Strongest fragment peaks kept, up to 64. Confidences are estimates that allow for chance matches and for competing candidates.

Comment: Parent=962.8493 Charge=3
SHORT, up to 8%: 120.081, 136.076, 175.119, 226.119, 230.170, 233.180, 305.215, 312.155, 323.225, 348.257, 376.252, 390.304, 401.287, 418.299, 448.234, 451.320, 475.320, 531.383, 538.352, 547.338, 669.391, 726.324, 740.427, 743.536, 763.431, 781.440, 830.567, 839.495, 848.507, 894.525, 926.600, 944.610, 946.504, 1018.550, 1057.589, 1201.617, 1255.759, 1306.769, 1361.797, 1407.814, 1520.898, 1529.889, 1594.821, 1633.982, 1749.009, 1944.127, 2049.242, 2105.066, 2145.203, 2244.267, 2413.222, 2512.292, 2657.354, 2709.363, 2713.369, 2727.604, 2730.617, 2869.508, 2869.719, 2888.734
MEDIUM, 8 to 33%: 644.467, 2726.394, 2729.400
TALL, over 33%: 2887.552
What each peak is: {"y1": 451.320, "y2": 538.352, "y3": 669.391, "y8": 1201.617, "b1": 376.252, "b2": 475.320, "b8": 1018.550, "b17": 2105.066, "a1": 348.257, "imm F": 120.081, "cleaved tag": 305.215}
Candidate: [+304.2071]-AVANETGAFFFLINGPEIMSK[+304.2071], carrying a sodium ion in place of a proton (+21.982 Da) at an undetermined site
Confidence: 40%
Measured neutral mass: 2885.526 Da

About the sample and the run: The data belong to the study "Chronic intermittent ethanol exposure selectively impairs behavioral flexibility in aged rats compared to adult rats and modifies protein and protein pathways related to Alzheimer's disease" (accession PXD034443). Biological source: Rattus norvegicus. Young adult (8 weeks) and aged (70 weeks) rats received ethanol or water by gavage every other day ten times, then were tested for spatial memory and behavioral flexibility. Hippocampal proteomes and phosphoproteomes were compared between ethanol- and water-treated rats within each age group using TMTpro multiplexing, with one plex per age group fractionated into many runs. Proteins were digested with trypsin. The experiment used Q Exactive HF as its mass spectrometer.